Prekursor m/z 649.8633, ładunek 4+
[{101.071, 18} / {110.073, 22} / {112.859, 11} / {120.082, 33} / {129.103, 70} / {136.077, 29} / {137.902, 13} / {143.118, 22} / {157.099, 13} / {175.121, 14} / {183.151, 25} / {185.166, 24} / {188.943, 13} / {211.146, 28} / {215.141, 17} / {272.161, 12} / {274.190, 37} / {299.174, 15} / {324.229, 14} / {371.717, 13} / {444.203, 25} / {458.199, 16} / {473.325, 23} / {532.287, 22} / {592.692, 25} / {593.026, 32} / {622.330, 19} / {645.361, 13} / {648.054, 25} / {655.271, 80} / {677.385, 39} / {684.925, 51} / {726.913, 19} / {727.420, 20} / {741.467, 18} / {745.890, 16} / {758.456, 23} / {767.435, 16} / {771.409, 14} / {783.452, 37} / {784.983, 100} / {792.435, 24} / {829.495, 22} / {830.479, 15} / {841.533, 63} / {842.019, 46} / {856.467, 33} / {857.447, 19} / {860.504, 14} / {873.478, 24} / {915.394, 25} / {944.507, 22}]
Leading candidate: SPDPSGNPYLSLAVQLKAGLDGIKR (high, 90%)
Precursor error: +8.5 ppm
Share of listed intensity explained: 39%
Bond coverage: 9 of 24
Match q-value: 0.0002
Organism: Acididesulfobacillus acetoxydans
Precursor neutral mass: 2595.424 Da
Order not shown by the fragments: S1-N7, P8-Y9, A13-K17, G19-D21, G22-K24
Peak labels: 784.983: y15++, 655.271: b7, 841.533: y16++, 684.925: y13++, 136.077: imm. Y, 648.054: y18+++, 915.394: b9, 473.325: y4, 758.456: y7, 829.495: y8, 101.071: imm. Q, 741.467: y14++, 299.174: internal AVQ, 175.121: y1, 157.099: a2, 645.361: prec-H2O++++, 272.161: internal SLA

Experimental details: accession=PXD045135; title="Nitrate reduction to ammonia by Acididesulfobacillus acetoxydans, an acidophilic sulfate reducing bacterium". Biological source: Acididesulfobacillus acetoxydans. Sample details: strain: DSM 29876; material: cells; medium: anoxic basal medium with glycerol and yeast extract; time: mid-exponential phase; treatment: sulfate as electron acceptor (20 mM sulfate). The enzyme used for digestion was trypsin. Recorded with HCD fragmentation (instrument: Orbitrap Exploris 480).